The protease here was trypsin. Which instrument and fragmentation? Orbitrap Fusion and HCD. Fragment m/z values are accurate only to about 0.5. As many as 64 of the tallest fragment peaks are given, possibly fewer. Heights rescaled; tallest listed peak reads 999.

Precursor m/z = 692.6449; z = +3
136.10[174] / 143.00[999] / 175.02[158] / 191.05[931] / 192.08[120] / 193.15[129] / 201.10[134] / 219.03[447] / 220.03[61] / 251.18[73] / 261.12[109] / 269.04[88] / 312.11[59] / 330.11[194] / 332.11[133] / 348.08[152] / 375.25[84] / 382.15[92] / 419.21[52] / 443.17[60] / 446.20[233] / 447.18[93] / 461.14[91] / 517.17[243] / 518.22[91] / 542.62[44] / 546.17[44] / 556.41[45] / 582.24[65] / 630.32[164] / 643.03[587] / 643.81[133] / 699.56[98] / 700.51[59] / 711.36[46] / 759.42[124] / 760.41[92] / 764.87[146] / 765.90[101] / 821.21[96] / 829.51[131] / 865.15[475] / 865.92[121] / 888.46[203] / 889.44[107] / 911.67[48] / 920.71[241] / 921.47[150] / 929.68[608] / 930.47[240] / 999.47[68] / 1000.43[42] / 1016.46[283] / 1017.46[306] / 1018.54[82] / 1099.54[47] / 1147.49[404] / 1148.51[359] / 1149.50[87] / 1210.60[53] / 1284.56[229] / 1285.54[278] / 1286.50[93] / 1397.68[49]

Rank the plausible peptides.
- SMEAEMIHMQEELAAAER (prob. 99%)

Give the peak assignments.
y1 175.02
a2 191.05
b2 219.03
b3-H2O 330.11
b3 348.08
y3 375.25
b4 419.21
y4 446.20
y4 13C 447.18
y5 517.17
y5 13C 518.22
y6 630.32
y11(2+) 643.03
y12(2+) 699.56
y7 759.42
y13(2+) 764.87
y14(2+) 829.51
y15(2+) 865.15
y8 888.46
y8 13C 889.44
y16(2+) 929.68
y9-NH3 999.47
y9-NH3 13C 1000.43
y9 1016.46
y10 1147.49
y10 13C 1148.51
y11 1284.56
y12 1397.68

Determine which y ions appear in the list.
y1, y3, y4, y5, y6, y7, y8, y9, y10, y11, y12, y13, y14, y15 and y16.